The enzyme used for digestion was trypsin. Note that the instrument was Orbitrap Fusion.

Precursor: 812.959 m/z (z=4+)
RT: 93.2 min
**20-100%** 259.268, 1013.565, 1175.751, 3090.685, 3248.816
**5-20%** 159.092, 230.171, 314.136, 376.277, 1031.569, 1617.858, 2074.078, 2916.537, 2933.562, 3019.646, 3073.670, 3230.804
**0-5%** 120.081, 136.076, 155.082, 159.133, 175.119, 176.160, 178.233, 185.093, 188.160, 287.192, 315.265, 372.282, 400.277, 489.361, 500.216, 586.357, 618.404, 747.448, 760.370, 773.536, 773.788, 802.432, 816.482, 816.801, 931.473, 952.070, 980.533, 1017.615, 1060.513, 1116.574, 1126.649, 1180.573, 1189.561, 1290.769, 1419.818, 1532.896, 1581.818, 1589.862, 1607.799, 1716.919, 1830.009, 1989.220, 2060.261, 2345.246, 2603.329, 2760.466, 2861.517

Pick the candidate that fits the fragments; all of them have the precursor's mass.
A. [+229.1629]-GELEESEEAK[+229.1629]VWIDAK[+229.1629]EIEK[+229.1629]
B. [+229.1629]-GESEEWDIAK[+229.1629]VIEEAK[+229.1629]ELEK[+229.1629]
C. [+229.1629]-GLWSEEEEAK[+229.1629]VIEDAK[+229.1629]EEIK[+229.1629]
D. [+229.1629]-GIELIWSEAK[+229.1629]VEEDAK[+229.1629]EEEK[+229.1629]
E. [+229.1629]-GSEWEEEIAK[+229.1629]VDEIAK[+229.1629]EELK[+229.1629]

The peptide is [+229.1629]-GLWSEEEEAK[+229.1629]VIEDAK[+229.1629]EEIK[+229.1629] (C). Matches among the b and y ions: 7 for A, 7 for B, 23 for C, 3 for D and 15 for E.

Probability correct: 99%
Ions assigned: W immonium at 159.092 | intact tag at 230.171 | b1 at 287.192 | a2 at 372.282 | y1 at 376.277 | b2 at 400.277 | y2 at 489.361 | b3 at 586.357 | y3 at 618.404 | y4 at 747.448 | b5 at 802.432 | y10(2+) at 816.482 | b6 at 931.473 | b7 at 1060.513 | y6 at 1175.751 | b8 at 1189.561 | y7 at 1290.769 | y8 at 1419.818 | y9 at 1532.896 | a10 at 1589.862 | b10 at 1617.858 | b11 at 1716.919 | b12 at 1830.009 | y11 at 1989.220 | y12 at 2060.261 | b14 at 2074.078 | b18 at 2760.466 | parent at 3248.816